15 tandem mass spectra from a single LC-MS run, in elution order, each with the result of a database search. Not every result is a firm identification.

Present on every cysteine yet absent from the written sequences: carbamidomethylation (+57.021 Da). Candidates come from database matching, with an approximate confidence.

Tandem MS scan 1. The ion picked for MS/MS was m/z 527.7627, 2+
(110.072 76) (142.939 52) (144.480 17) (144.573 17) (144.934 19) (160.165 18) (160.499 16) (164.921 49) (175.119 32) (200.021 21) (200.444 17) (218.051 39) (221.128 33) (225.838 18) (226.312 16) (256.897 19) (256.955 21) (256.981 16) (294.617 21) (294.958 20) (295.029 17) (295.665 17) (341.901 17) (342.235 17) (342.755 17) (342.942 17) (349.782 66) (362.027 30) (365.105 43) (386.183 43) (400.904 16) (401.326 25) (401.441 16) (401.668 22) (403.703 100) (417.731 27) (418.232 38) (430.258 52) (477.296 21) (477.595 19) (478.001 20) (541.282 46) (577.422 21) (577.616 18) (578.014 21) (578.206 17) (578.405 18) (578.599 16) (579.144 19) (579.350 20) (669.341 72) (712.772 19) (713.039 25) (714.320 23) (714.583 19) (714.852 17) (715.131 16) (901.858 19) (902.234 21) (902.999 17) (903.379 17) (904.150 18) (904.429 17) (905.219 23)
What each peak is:
175.119: y1+
541.282: y4+
669.341: y5+
403.703: y6++
386.183: b3+
221.128: a2+
110.072: immonium H
Peptide: TFHQTQHR (95%)
Cleavages seen: 4 of 7; Source protein: Kinetochore protein nuf2 (A0A0F7SPC7); Species: Phaffia rhodozyma

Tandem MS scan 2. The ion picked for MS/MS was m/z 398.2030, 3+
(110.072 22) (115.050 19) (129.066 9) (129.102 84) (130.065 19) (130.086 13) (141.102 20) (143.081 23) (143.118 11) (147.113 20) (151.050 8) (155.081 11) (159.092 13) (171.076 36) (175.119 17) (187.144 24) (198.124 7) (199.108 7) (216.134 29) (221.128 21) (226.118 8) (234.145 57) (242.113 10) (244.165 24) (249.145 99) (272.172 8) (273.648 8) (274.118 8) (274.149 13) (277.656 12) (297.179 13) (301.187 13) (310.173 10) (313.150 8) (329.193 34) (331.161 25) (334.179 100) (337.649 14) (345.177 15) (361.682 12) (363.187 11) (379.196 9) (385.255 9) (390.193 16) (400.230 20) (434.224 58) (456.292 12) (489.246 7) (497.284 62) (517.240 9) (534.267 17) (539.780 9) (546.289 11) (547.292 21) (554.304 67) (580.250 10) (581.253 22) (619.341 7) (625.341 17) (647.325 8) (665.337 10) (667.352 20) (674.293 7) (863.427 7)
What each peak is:
147.113: y1+
234.145: y2+
363.187: y3+
434.224: y4+
216.134: b2+
331.161: b3+
517.240: b4+
129.102: y1-H2O+
130.086: y1-NH3+
345.177: y3-H2O+
198.124: b2-H2O+
199.108: b2-NH3+
313.150: b3-H2O+
489.246: a4+
159.092: immonium W
Peptide: SKDWK(+114.04)AESK (99%)
Cleavages seen: 7 of 8; Source protein: 60s ribosomal protein l5 (A0A0F7SHW7); Species: Phaffia rhodozyma

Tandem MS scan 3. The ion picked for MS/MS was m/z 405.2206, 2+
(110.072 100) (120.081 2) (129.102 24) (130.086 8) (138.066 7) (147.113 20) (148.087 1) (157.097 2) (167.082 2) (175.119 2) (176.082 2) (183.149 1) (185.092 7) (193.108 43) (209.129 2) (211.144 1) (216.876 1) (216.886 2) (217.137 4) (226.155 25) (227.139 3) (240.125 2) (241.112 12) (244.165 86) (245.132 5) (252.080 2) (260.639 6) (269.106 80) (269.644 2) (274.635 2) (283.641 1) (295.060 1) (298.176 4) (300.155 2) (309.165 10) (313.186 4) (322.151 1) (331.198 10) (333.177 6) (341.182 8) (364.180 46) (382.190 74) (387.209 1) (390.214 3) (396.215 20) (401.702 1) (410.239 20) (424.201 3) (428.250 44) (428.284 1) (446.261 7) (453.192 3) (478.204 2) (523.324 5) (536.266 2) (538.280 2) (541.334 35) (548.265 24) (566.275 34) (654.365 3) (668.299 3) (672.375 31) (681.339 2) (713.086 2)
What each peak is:
147.113: y1+
244.165: y2+
331.198: y3+
428.250: y4+
541.334: y5+
672.375: y6+
269.106: b2+
382.190: b3+
240.125: b4++
566.275: b5+
283.641: b5++
129.102: y1-H2O+
130.086: y1-NH3+
226.155: y2-H2O+
227.139: y2-NH3+
313.186: y3-H2O+
410.239: y4-H2O+
523.324: y5-H2O+
654.365: y6-H2O+
364.180: b3-H2O+
548.265: b5-H2O+
274.635: b5-H2O++
241.112: a2+
538.280: a5+
396.215: precursor-H2O++
157.097: int PS-CO
167.082: int PS-H2O
183.149: int IP-CO
185.092: int PS
211.144: int IP
217.137: int MI-CO
245.132: int MI
298.176: int IPS
110.072: immonium H
Peptide: HMIPSPK (99%)
Cleavages seen: 6 of 6; Source protein: 2,3-bisphosphoglycerate-independent phosphoglycerate mutase (A0A0F7SGI1); Species: Phaffia rhodozyma

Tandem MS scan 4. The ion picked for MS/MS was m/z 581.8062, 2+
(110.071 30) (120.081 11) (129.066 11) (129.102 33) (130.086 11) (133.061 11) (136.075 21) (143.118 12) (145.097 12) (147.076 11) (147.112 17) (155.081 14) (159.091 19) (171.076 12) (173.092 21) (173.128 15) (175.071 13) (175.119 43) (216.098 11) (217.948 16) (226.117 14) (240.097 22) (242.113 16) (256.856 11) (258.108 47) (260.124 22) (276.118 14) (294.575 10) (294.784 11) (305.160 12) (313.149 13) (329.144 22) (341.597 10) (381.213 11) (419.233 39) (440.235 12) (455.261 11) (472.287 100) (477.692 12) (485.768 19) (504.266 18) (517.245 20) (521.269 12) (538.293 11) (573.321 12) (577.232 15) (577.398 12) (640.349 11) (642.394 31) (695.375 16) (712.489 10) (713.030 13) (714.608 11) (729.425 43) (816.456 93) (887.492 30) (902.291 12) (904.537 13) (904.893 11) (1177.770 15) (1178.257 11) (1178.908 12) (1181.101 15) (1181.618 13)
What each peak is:
175.119: y1+
472.287: y4+
642.394: y6+
729.425: y7+
816.456: y8+
887.492: y9+
538.293: y11++
175.071: b2+
276.118: b3+
455.261: y4-NH3+
485.768: y10-H2O++
258.108: b3-H2O+
329.144: b4-H2O+
147.076: a2+
242.113: int STA-H2O
260.124: int STA
Peptide: SSTASSGIPVTR (99%)
Cleavages seen: 8 of 11; Source protein: Uncharacterized protein (A0A0F7SFC1); Species: Phaffia rhodozyma

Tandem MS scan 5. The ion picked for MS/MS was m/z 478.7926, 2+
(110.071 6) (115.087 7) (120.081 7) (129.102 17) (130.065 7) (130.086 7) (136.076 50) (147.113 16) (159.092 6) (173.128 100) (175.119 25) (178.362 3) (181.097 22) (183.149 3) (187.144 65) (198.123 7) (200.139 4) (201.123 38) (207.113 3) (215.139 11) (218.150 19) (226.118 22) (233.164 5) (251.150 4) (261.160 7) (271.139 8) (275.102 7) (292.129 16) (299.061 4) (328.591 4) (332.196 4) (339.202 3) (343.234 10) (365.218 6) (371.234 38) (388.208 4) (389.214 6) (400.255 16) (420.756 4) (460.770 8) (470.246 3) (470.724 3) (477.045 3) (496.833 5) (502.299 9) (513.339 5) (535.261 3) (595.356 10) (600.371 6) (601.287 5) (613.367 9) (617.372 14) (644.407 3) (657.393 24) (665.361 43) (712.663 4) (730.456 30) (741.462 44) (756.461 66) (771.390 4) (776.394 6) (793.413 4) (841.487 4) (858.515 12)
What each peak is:
147.113: y1+
343.234: y3+
400.255: y4+
513.339: y5+
600.371: y6+
657.393: y7+
756.461: y8+
201.123: b2+
129.102: y1-H2O+
130.086: y1-NH3+
339.202: b4-H2O+
173.128: a2+
Peptide: TVVGSIGPVK (99%)
Cleavages seen: 7 of 9; Source protein: Uncharacterized protein (A0A0F7SQ46); Species: Phaffia rhodozyma

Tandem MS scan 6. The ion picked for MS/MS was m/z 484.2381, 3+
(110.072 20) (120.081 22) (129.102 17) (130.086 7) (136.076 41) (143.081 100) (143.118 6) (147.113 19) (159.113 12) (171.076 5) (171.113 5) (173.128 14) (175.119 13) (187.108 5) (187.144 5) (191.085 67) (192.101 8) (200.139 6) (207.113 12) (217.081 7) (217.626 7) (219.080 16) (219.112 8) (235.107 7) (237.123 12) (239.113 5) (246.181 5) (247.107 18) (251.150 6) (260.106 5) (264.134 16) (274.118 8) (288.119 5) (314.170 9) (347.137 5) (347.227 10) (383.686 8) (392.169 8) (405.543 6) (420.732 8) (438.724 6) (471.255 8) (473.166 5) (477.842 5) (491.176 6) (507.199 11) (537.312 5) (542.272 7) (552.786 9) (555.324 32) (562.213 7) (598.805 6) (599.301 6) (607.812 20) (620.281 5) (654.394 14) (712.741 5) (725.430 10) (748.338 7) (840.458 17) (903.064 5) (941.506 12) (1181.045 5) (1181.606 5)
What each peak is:
147.113: y1+
246.181: y2+
347.227: y3+
555.324: y5+
654.394: y6+
725.430: y7+
840.458: y8+
420.732: y8++
941.506: y9+
471.255: y9++
552.786: y10++
219.080: b2+
347.137: b3+
129.102: y1-H2O+
130.086: y1-NH3+
537.312: y5-H2O+
607.812: y11-H2O++
191.085: a2+
143.118: int AV-CO
171.113: int AV
217.081: int TD
239.113: int HT
260.106: int MQ
288.119: int TDA
110.072: immonium H
136.076: immonium Y
Peptide: SMQYTDAVAHTVK (99%)
Cleavages seen: 10 of 12; Source protein: Predicted haloacid dehalogenase-like hydrolase (A0A0F7SW29); Species: Phaffia rhodozyma

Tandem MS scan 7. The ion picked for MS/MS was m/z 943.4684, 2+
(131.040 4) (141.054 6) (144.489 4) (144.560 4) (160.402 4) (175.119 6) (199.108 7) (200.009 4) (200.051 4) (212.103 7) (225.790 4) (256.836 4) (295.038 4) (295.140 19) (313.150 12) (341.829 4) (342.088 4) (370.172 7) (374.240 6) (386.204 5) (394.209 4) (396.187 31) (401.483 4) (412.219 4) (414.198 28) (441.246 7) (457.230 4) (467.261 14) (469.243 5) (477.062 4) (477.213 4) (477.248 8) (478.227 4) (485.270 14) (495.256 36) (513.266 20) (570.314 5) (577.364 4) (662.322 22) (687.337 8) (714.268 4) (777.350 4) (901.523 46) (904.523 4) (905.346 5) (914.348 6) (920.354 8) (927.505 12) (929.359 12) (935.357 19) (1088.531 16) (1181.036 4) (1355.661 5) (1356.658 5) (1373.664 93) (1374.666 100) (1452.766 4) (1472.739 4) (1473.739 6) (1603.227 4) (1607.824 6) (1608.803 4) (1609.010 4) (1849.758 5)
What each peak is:
175.119: y1+
662.322: y6+
777.350: y7+
1088.531: y10+
1373.664: y13+
687.337: y13++
1472.739: y14+
199.108: b2+
313.150: b3+
414.198: b4+
513.266: b5+
1355.661: y13-H2O+
295.140: b3-H2O+
396.187: b4-H2O+
495.256: b5-H2O+
386.204: a4+
485.270: a5+
212.103: int PN
412.219: int PNTV
1356.658: y13-H2O+ isotope
1374.666: y13+ isotope
1473.739: y14+ isotope
Peptide: TPNTVPSTPTIDGQSTNR (99%)
Cleavages seen: 8 of 17

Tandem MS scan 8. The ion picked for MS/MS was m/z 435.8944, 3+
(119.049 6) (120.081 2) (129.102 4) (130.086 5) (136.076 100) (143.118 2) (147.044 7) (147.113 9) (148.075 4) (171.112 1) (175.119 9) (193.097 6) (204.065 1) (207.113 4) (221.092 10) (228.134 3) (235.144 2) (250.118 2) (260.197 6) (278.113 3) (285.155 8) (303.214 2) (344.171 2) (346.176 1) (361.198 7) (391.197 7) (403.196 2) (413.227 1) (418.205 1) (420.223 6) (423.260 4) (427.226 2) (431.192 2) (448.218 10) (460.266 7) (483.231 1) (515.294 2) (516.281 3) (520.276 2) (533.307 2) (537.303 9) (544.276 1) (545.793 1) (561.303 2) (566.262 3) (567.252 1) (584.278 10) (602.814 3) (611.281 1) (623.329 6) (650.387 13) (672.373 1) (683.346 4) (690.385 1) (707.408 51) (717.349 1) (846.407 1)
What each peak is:
175.119: y1+
361.198: y2+
460.266: y3+
623.329: y4+
545.793: y8++
602.814: y9++
584.278: b5+
683.346: b6+
846.407: b7+
344.171: y2-NH3+
566.262: b5-H2O+
567.252: b5-NH3+
483.231: int NRPD
136.076: immonium Y
Peptide: TNRPDVYVWR (99%)
Cleavages seen: 7 of 9; Source protein: Membrane coat complex Retromer, subunit VPS5/SNX1, Sorting nexins, and related PX domain-containing proteins (A0A0F7SKC6); Species: Phaffia rhodozyma
Probably co-isolated: YGLNYIK/2 at m/z 435.74, with y1+ 147.113, b2+ 221.092, y2+ 260.197, y3+ 423.260, b4+ 448.218, y4+ 537.303, b5+ 611.281, y5+ 650.387, y6+ 707.408

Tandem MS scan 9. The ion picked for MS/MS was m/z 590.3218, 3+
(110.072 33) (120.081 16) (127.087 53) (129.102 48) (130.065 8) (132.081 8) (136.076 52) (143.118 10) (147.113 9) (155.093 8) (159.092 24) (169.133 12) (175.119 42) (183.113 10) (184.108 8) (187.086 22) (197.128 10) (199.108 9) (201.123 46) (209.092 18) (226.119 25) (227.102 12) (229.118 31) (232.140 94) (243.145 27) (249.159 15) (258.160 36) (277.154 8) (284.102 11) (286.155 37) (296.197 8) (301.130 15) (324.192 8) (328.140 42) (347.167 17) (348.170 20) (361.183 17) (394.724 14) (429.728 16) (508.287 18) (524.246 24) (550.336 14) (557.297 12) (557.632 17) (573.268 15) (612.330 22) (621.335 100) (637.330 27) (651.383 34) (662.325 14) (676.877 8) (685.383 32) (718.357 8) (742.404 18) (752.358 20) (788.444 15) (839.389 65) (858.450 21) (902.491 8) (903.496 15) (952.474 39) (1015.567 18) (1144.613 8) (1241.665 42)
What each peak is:
175.119: y1+
550.336: y4+
651.383: y5+
788.444: y6+
394.724: y6++
1015.567: y9+
508.287: y9++
1144.613: y10+
1241.665: y11+
621.335: y11++
685.383: y12++
742.404: y13++
557.297: y14+++
286.155: b2+
612.330: y11-H2O++
676.877: y12-NH3++
258.160: a2+
110.072: immonium H
136.076: immonium Y
159.092: immonium W
557.632: y14+++ isotope
Peptide: VWNKPEGGLHTYLVR (99%)
Cleavages seen: 10 of 14; Source protein: Vacuolar protein 8 (A0A0F7STC1); Species: Phaffia rhodozyma

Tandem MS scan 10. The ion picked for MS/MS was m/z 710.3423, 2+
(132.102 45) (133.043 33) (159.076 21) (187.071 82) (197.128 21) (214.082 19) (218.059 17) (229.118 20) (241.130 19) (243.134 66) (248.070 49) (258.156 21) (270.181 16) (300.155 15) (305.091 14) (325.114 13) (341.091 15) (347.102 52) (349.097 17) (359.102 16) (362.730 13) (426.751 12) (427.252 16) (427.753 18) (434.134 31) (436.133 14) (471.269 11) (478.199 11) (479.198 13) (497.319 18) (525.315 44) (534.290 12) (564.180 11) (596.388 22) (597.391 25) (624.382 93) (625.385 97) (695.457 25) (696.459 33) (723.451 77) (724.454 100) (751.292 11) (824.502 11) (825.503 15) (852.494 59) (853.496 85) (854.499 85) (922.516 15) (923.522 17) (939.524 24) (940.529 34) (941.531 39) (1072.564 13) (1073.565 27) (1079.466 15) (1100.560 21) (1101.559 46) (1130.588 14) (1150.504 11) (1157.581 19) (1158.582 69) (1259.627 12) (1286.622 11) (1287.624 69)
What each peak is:
751.292: y6+
1079.466: y9+
1150.504: y10+
270.181: b3+
133.043: immonium C(cam)
Peptide: GVIANTLDEAECK (90%)
Cleavages seen: 3 of 12; Source protein: Succinate dehydrogenase [ubiquinone] flavoprotein subunit, mitochondrial (A0A0F7SV99); Species: Phaffia rhodozyma
Probably co-isolated: TRGPIVVESCGEI/2 at m/z 708.86, with y1+ 132.102, b2+ 258.156, y4+ 478.199, b5+ 525.315, b6+ 624.382, b7+ 723.451, b8+ 852.494, b9+ 939.524

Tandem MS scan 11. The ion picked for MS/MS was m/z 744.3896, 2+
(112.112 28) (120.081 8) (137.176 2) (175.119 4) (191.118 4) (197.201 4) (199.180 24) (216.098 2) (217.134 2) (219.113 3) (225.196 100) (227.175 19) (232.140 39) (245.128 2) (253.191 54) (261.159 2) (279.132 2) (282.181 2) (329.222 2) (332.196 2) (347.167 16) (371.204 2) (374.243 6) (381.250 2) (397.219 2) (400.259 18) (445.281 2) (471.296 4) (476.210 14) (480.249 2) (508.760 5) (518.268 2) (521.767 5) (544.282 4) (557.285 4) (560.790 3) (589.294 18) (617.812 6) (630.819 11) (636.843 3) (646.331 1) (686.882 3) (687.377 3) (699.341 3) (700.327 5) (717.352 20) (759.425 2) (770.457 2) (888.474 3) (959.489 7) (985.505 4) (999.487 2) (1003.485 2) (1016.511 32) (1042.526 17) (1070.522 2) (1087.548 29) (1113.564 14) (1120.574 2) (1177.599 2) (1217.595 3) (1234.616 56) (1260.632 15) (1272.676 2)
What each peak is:
175.119: y1+
759.425: y6+
888.474: y7+
1272.676: y11+
636.843: y11++
216.098: b2+
Peptide: TNPSSIEQITELR (90%)
Cleavages seen: 4 of 12; Source protein: GTP-binding protein GP-1 (A0A0F7SYT6); Species: Phaffia rhodozyma

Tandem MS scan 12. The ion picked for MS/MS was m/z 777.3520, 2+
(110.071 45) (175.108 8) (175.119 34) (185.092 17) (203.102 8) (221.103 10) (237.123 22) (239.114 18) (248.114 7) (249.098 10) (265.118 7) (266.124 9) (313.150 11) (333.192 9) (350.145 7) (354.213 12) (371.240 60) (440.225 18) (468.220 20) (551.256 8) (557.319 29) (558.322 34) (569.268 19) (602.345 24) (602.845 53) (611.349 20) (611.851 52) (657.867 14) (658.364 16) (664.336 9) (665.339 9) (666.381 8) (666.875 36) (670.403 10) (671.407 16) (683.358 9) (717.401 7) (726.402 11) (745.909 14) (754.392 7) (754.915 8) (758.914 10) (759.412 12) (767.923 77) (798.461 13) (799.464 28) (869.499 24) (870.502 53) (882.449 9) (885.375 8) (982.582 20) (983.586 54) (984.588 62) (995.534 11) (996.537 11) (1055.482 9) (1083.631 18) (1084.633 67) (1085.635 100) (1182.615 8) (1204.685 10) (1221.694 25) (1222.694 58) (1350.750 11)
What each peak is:
885.375: y8+
1055.482: y10+
265.118: b2+
237.123: a2+
Peptide: TYSFGLDSGCVYGK (60%) or other (40%)

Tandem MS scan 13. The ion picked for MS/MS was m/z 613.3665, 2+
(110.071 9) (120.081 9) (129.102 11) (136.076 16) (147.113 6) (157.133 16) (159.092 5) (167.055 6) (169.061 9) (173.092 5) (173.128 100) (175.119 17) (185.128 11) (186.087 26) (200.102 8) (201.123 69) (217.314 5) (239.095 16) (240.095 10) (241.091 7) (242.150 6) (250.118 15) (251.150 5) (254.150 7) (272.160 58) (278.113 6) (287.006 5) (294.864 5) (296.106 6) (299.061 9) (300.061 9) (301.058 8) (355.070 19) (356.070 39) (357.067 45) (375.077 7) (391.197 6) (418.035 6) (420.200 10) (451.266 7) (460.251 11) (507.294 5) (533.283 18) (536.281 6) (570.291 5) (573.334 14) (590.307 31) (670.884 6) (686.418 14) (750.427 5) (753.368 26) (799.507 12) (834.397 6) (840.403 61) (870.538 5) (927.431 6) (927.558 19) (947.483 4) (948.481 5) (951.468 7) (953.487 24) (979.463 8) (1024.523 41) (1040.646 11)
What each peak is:
175.119: y1+
460.251: y4+
573.334: y5+
686.418: y6+
799.507: y7+
870.538: y8+
927.558: y9+
1040.646: y10+
186.087: b2+
169.061: b2-NH3+
Peptide: GQLGALIISPTR (90%)
Cleavages seen: 8 of 11; Source protein: ATP-dependent RNA helicase (A0A0F7SN63); Species: Phaffia rhodozyma
Probably co-isolated: SIALSYGIMNR/2 at m/z 612.82, with b2+ 201.123, b3+ 272.160, y3+ 420.200, y4+ 533.283, y5+ 590.307, y6+ 753.368, y7+ 840.403, y8+ 953.487, y9+ 1024.523

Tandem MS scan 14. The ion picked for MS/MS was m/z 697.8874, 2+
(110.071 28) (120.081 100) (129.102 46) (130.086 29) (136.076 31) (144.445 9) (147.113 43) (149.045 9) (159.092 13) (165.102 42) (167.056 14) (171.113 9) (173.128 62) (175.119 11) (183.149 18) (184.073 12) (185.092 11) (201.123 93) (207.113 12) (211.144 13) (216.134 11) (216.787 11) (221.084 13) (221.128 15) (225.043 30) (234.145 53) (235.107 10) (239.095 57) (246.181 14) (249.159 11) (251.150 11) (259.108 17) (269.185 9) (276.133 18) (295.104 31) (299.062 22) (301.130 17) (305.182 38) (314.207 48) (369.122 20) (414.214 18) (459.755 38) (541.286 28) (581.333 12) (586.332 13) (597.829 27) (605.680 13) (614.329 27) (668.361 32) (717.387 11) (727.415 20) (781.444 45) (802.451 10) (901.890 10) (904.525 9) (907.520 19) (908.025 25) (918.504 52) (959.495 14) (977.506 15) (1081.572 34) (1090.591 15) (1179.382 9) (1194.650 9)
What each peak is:
147.113: y1+
234.145: y2+
305.182: y3+
581.333: y5+
668.361: y6+
781.444: y7+
918.504: y8+
459.755: y8++
1081.572: y9+
541.286: y9++
1194.650: y10+
597.829: y10++
201.123: b2+
314.207: b3+
614.329: b5+
727.415: b6+
977.506: b8+
1090.591: b9+
129.102: y1-H2O+
130.086: y1-NH3+
216.134: y2-H2O+
959.495: b8-H2O+
173.128: a2+
586.332: a5+
251.150: int HL
301.130: int YH
414.214: int LYH
110.071: immonium H
136.076: immonium Y
Peptide: SLLYHLSYIASK (99%)
Cleavages seen: 10 of 11; Source protein: Uncharacterized protein (A0A0F7SKG7); Species: Phaffia rhodozyma

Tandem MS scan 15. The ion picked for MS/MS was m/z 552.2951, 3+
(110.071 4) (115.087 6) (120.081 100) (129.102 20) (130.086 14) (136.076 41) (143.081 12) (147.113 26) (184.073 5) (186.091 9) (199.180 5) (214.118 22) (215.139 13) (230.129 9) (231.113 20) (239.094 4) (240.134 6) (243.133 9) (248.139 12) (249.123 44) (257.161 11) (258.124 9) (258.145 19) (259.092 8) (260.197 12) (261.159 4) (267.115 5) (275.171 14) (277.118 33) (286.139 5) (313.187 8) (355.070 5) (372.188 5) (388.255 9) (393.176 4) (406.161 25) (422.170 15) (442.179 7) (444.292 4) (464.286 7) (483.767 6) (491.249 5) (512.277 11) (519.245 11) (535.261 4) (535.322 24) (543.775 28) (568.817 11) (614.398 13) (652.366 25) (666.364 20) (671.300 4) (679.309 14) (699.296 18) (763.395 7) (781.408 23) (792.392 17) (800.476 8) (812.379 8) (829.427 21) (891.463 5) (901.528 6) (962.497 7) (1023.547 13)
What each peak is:
147.113: y1+
260.197: y2+
464.286: y4+
652.366: y6+
781.408: y7+
1023.547: y8+
512.277: y8++
568.817: y9++
277.118: b2+
406.161: b3+
519.245: b4+
129.102: y1-H2O+
130.086: y1-NH3+
763.395: y7-H2O+
543.775: b8-H2O++
249.123: a2+
491.249: a4+
215.139: int EI-CO
243.133: int EI
259.092: int EE
261.159: int FI
372.188: int K(+114.04)E
393.176: int TSGF
120.081: immonium F
Peptide: FEEIIK(+114.04)ETSGFIK (99%)
Cleavages seen: 9 of 12

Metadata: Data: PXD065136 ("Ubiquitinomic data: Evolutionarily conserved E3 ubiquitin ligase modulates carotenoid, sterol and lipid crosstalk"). Sample organism: Phaffia rhodozyma. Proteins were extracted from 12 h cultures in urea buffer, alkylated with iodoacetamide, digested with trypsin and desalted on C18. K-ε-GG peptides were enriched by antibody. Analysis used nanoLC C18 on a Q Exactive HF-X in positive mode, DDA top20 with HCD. Recorded for this sample: strain: CBS 6938; material: cells; time: 12 h culture; extract: K-ε-GG ubiquitin remnant peptide enrichment. The protease used was trypsin. Measured on Q Exactive HF-X (HCD).